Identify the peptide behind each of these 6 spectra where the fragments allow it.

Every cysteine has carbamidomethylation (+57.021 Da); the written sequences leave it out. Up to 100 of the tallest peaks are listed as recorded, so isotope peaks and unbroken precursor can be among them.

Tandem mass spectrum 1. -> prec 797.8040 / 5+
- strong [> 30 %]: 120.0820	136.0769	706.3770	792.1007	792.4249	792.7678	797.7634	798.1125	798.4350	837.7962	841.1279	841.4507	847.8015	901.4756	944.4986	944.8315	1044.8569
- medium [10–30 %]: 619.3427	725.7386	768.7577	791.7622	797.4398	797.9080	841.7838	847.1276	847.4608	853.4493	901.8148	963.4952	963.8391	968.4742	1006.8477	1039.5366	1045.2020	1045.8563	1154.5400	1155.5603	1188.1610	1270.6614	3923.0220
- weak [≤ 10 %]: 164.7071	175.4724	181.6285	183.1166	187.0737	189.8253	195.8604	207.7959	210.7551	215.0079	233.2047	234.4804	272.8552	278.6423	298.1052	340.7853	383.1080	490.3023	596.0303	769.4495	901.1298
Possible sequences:
1. EVEKAKRALSSQHQARIEIESFYEGEDFSETLTR with an M+1 precursor: 90%
Molecular formula: C172H271N49O60
Matched intensity: 18%
Source protein: Endoplasmic reticulum chaperone BiP (HSPA5, P11021)
Order not shown by the fragments: E1-I19, S21-E24, G25-E26, T31-R34
Fragment matches: immonium F at 120.0820; immonium Y at 136.0769; y4 at 490.3023; y5 at 619.3427; y6 at 706.3770; b19^3 at 725.7386; b20^3 at 768.7577; y7 at 853.4493; y8 at 968.4742; y10 at 1154.5400

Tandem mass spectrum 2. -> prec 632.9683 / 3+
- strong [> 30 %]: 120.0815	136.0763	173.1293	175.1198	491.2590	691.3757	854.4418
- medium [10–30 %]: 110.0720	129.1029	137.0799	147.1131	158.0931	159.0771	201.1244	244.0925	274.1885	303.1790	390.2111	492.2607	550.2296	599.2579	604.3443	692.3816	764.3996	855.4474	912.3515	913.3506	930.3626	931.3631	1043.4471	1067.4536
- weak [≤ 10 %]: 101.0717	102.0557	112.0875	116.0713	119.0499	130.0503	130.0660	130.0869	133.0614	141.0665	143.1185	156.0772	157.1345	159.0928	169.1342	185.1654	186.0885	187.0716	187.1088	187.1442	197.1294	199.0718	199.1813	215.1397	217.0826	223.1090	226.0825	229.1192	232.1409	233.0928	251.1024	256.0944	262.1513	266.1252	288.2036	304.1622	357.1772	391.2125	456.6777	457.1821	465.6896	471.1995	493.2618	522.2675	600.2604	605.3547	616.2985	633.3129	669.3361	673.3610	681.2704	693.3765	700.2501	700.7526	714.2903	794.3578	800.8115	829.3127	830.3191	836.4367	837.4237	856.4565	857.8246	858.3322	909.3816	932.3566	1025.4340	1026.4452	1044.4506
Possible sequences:
1. N[Deamidated]AFHENDTIYSLTSAGR: 75%
2. NAFHEN[Deamidated]DTIYSLTSAGR: 25%
Same sequence; the site is what is uncertain.
Source protein: Cytochrome P450 4A22 (CYP4A22, Q5TCH4)
Fragment matches (best match): immonium E at 102.0557; immonium H at 110.0720; immonium R-NH3 at 112.0875; immonium F at 120.0815; immonium Y at 136.0763; immonium Y isotope at 137.0799; y1-NH3 at 158.0931; a2 at 159.0771; internal SL-CO at 173.1293; y1 at 175.1198; b2 at 187.0716; internal TI-CO at 187.1442; internal TI-H2O at 197.1294; internal DT-H2O at 199.0718; internal SL at 201.1244; internal TI at 215.1397; internal DT at 217.0826; internal YS-CO at 223.1090; internal EN-H2O at 226.0825; y2 at 232.1409; internal YS-H2O at 233.0928; internal EN at 244.0925; internal YS at 251.1024; y3 at 303.1790; y4 at 390.2111; y4 isotope at 391.2125; b8-H2O^2 at 456.6777; b8-H2O^2 isotope at 457.1821; b8^2 at 465.6896; b4 at 471.1995; y5 at 491.2590; y5 isotope at 492.2607; y5 2nd isotope at 493.2618; y6 at 604.3443; y7-H2O at 673.3610; y7 at 691.3757; y7 isotope at 692.3816; b6 at 714.2903; b7 at 829.3127; b7 isotope at 830.3191; y8-H2O at 836.4367; y8 at 854.4418; y8 isotope at 855.4474; y8 2nd isotope at 856.4565; b8-H2O at 912.3515; b8-H2O isotope at 913.3506; b8 at 930.3626; b8 isotope at 931.3631; b9-H2O at 1025.4340; b9-H2O isotope at 1026.4452; b9 at 1043.4471; b9 isotope at 1044.4506

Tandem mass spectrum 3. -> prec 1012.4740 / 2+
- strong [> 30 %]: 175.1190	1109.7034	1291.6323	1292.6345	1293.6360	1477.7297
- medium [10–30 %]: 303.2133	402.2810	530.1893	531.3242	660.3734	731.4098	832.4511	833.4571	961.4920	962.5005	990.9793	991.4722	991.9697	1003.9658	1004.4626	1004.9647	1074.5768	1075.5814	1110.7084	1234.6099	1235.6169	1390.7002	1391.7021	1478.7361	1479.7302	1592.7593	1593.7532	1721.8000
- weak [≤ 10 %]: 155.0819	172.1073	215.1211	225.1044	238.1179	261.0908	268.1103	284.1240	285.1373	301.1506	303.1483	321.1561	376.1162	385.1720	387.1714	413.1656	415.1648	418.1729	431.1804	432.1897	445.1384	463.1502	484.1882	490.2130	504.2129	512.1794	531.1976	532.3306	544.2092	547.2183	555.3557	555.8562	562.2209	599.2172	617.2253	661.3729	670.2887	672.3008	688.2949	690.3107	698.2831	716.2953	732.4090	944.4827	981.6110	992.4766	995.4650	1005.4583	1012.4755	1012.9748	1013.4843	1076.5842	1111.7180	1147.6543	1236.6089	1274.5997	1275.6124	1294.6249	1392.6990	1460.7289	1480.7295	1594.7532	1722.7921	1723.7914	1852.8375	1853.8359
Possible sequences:
1. [Carbamyl]-KMEDSVGCLETAEEVKR: 99%
Molecular formula: C81H138N24O32S2
Matched intensity: 75%
Source protein: Myosin-9 (MYH9, P35579)
Order not shown by the fragments: none
Fragment matches: b1 at 172.1073; y1 at 175.1190; internal ME at 261.0908; b2-H2O at 285.1373; b2 at 303.1483; y2 at 303.2133; internal MED at 376.1162; y3 at 402.2810; b3-NH3 at 415.1648; internal EDSV at 431.1804; b3 at 432.1897; internal MEDS at 463.1502; internal CLET at 504.2129; b4-NH3 at 530.1893; b4-NH3 isotope at 531.1976; y4 at 531.3242; y4 isotope at 532.3306; b4 at 547.2183; b5-NH3 at 617.2253; y5 at 660.3734; y5 isotope at 661.3729; b6-NH3 at 716.2953; y6 at 731.4098; y6 isotope at 732.4090; y7 at 832.4511; y7 isotope at 833.4571; y8 at 961.4920; y8 isotope at 962.5005; parent-NH3^2 at 1003.9658; parent-NH3^2 isotope at 1004.4626; parent-NH3^2 2nd isotope at 1004.9647; parent-NH3^2 3rd isotope at 1005.4583; parent^2 at 1012.4755; parent^2 isotope at 1012.9748; parent^2 2nd isotope at 1013.4843; y9 at 1074.5768; y9 isotope at 1075.5814; y9 2nd isotope at 1076.5842; y10 at 1234.6099; y10 isotope at 1235.6169; y11-NH3 at 1274.5997; y11-NH3 isotope at 1275.6124; y11 at 1291.6323; y11 isotope at 1292.6345; y11 2nd isotope at 1293.6360; y12 at 1390.7002; y12 isotope at 1391.7021; y12 2nd isotope at 1392.6990; y13 at 1477.7297; y13 isotope at 1478.7361; y13 2nd isotope at 1479.7302; y13 3rd isotope at 1480.7295; y14 at 1592.7593; y14 isotope at 1593.7532; y14 2nd isotope at 1594.7532; y15 at 1721.8000; y15 isotope at 1722.7921; y15 2nd isotope at 1723.7914; y16 at 1852.8375; y16 isotope at 1853.8359

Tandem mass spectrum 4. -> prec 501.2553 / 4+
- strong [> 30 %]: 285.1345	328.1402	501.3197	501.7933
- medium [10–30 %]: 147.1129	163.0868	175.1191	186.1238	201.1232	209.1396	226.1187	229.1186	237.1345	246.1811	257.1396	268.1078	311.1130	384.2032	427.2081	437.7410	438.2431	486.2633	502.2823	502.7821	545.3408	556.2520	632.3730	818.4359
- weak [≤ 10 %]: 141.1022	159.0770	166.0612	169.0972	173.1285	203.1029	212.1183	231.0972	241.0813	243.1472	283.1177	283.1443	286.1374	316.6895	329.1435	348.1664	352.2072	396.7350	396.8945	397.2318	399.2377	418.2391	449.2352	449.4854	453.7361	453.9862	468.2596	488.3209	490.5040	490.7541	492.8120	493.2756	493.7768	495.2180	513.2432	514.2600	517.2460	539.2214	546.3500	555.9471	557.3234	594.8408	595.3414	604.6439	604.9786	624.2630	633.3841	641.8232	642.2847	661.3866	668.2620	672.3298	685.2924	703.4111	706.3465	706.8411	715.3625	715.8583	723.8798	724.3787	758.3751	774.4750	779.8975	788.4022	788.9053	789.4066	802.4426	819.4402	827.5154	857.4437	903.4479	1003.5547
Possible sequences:
1. [Carbamyl]-FHVEEEGKGKDASGNKVK: 99%
Molecular formula: C85H136N26O30
Matched intensity: 36%
Source protein: Phosphoglycerate kinase 1 (PGK1, P00558)
Order not shown by the fragments: G7-K8, G9-K10, N15-K16
Fragment matches: y1 at 147.1129; a1 at 163.0868; internal GKG at 243.1472; y2 at 246.1811; y6^2 at 316.6895; b2 at 328.1402; b2 isotope at 329.1435; y7^2 at 352.2072; y12^3 at 396.8945; y12^3 isotope at 397.2318; internal GNKV at 399.2377; b3 at 427.2081; y17^4 at 453.7361; y17^4 isotope at 453.9862; y4 at 488.3209; y10-H2O^2 at 493.2756; y10-H2O^2 isotope at 493.7768; internal HVEE at 495.2180; y5 at 545.3408; b4 at 556.2520; y11-H2O^2 at 557.3234; y12^2 at 594.8408; y12^2 isotope at 595.3414; y17^3 at 604.6439; y17^3 isotope at 604.9786; y6 at 632.3730; b5 at 685.2924; y7 at 703.4111; y14-NH3^2 at 715.3625; y14-NH3^2 isotope at 715.8583; y14^2 at 723.8798; y14^2 isotope at 724.3787; y15-NH3^2 at 779.8975; y15^2 at 788.4022; y15^2 isotope at 788.9053; y15^2 2nd isotope at 789.4066; y8 at 818.4359; y8 isotope at 819.4402; y10 at 1003.5547

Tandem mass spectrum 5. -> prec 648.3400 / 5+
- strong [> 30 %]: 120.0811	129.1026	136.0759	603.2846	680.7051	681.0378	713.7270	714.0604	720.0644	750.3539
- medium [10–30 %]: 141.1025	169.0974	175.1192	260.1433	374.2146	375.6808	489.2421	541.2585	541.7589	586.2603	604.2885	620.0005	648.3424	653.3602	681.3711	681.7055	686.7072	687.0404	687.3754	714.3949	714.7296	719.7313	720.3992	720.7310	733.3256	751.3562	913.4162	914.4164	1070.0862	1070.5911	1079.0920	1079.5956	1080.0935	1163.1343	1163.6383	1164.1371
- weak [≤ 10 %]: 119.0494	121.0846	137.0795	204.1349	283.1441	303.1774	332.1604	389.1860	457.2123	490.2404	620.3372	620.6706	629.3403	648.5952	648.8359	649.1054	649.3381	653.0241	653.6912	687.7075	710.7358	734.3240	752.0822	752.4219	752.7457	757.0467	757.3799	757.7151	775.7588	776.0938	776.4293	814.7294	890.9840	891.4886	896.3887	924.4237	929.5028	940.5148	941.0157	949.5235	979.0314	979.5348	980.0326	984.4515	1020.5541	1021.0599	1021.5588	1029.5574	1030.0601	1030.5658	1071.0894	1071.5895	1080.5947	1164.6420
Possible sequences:
1. MKETAEAYLGKKVTHAVVTVPAYFNDAQR: 98%
Molecular formula: C145H229N39O43S
Matched intensity: 74%
Source protein: Endoplasmic reticulum chaperone BiP (HSPA5, P11021)
Order not shown by the fragments: M1-K2, T4-V17
Fragment matches: immonium F at 120.0811; immonium F isotope at 121.0846; immonium Y at 136.0759; immonium Y isotope at 137.0795; internal PA-CO at 141.1025; internal PA at 169.0974; y1 at 175.1192; b2 at 260.1433; y2 at 303.1774; internal PAY at 332.1604; y3 at 374.2146; y6^2 at 375.6808; b3 at 389.1860; y7^2 at 457.2123; y4 at 489.2421; y9^2 at 541.2585; y9^2 isotope at 541.7589; y5-NH3 at 586.2603; y5 at 603.2846; y5 isotope at 604.2885; b17^3 at 620.0005; b17^3 isotope at 620.3372; b17^3 2nd isotope at 620.6706; parent^5 at 648.3424; b18^3 at 653.0241; b18^3 isotope at 653.3602; b18^3 2nd isotope at 653.6912; b19^3 at 686.7072; b19^3 isotope at 687.0404; b19^3 2nd isotope at 687.3754; b19^3 3rd isotope at 687.7075; b20^3 at 719.7313; b20^3 isotope at 720.0644; b20^3 2nd isotope at 720.3992; b20^3 3rd isotope at 720.7310; y6-NH3 at 733.3256; y6-NH3 isotope at 734.3240; y6 at 750.3539; y6 isotope at 751.3562; b21^3 at 752.0822; b21^3 isotope at 752.4219; b22^3 at 775.7588; b22^3 isotope at 776.0938; b22^3 2nd isotope at 776.4293; y7-NH3 at 896.3887; y7 at 913.4162; y7 isotope at 914.4164; b17^2 at 929.5028; b18^2 at 979.0314; b18^2 isotope at 979.5348; b18^2 2nd isotope at 980.0326; y8 at 984.4515; b19-H2O^2 at 1020.5541; b19-H2O^2 isotope at 1021.0599; b19-H2O^2 2nd isotope at 1021.5588; b19^2 at 1029.5574; b19^2 isotope at 1030.0601; b19^2 2nd isotope at 1030.5658; b20-H2O^2 at 1070.0862; b20-H2O^2 isotope at 1070.5911; b20-H2O^2 2nd isotope at 1071.0894; b20-H2O^2 3rd isotope at 1071.5895; b20^2 at 1079.0920; b20^2 isotope at 1079.5956; b20^2 2nd isotope at 1080.0935; b20^2 3rd isotope at 1080.5947; b22^2 at 1163.1343; b22^2 isotope at 1163.6383; b22^2 2nd isotope at 1164.1371; b22^2 3rd isotope at 1164.6420

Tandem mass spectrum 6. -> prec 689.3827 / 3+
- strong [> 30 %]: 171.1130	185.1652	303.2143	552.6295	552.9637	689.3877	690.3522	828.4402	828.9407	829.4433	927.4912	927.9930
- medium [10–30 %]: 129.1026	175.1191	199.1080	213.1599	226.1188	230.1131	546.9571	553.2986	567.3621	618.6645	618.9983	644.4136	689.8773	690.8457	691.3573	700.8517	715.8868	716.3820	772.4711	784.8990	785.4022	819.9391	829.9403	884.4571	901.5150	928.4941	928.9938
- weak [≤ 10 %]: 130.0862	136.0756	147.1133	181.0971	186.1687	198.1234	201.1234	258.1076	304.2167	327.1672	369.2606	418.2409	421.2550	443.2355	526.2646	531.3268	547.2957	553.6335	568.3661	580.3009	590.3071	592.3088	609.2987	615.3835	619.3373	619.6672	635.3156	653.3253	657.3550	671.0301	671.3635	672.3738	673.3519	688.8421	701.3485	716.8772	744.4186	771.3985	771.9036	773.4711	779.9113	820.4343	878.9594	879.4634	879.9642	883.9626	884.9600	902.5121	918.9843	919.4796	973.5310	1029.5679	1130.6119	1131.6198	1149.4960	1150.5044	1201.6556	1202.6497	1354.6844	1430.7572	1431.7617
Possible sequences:
1. VLPTPQTQATQEGALLN[Deamidated]KR: 99%
Molecular formula: C89H152N26O30
Matched intensity: 62%
Source protein: Protein 4.2 (EPB42, P16452)
Order not shown by the fragments: V1-L2, T7-Q8, G13-A14
Fragment matches: internal PT-CO at 171.1130; y1 at 175.1191; internal PT-H2O at 181.0971; a2 at 185.1652; a2 isotope at 186.1687; internal PQ-CO at 198.1234; internal PT at 199.1080; b2 at 213.1599; internal PQ at 226.1188; internal QT at 230.1131; internal QE at 258.1076; y2 at 303.2143; y2 isotope at 304.2167; internal TPQ at 327.1672; y3 at 418.2409; internal PQTQA at 526.2646; y4 at 531.3268; y17^3 at 618.6645; y17^3 isotope at 618.9983; y17^3 2nd isotope at 619.3373; y17^3 3rd isotope at 619.6672; y5 at 644.4136; internal PTPQTQ at 653.3253; y13^2 at 715.8868; y13^2 isotope at 716.3820; y13^2 2nd isotope at 716.8772; y14-NH3^2 at 771.3985; y14-NH3^2 isotope at 771.9036; y7 at 772.4711; y7 isotope at 773.4711; y14^2 at 779.9113; y15-NH3^2 at 819.9391; y15-NH3^2 isotope at 820.4343; y15^2 at 828.4402; y15^2 isotope at 828.9407; y15^2 2nd isotope at 829.4433; y15^2 3rd isotope at 829.9403; y16^2 at 878.9594; y16^2 isotope at 879.4634; y16^2 2nd isotope at 879.9642; y8 at 901.5150; y8 isotope at 902.5121; y17-NH3^2 at 918.9843; y17-NH3^2 isotope at 919.4796; y17^2 at 927.4912; y17^2 isotope at 927.9930; y17^2 2nd isotope at 928.4941; y17^2 3rd isotope at 928.9938; y9 at 1029.5679; y10 at 1130.6119; y10 isotope at 1131.6198; y11 at 1201.6556; y11 isotope at 1202.6497; y13 at 1430.7572; y13 isotope at 1431.7617

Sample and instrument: The sample analysed here came from Homo sapiens. Protease for the digest: trypsin. Fragmentation: HCD.